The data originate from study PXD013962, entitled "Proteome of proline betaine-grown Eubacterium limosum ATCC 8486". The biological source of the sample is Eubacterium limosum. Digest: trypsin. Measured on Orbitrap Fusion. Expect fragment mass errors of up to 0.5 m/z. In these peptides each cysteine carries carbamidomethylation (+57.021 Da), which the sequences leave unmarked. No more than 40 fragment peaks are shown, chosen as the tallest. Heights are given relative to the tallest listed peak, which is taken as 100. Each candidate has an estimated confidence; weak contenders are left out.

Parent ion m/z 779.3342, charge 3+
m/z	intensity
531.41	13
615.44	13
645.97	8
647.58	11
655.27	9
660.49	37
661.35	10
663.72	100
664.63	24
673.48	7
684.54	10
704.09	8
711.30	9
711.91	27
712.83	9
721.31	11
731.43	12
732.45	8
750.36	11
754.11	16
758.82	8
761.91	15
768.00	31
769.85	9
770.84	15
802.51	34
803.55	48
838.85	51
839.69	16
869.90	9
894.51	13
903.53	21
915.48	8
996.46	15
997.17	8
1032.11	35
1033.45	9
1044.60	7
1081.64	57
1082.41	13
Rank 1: M[Oxidation]RGEGDAGEEDEEIAAEDAAVR (confidence 0.90)
Formula: C91H146N28O42S; Calculated monoisotopic mass: 2334.9870 Da; Error: -2.7 ppm; Share of listed intensity explained: 53%; Cleavages seen: 9 of 21; Source protein: Peptidase M50 (B2M23_15025, A0AAC9QW47); Location: 73-94; Measured neutral mass: 2334.981 Da
Interpreted peaks:
1081.64	b21++
838.85	b16++
803.55	b15++
660.49	y6
1032.11	b20++
802.51	y8
768.00	b14++
903.53	b17++
996.46	b19++
894.51	b17-H2O++
531.41	y5
731.43	y7
661.35	y6 13C
711.30	b13++
915.48	y9
758.82	b14-H2O++
1044.60	y10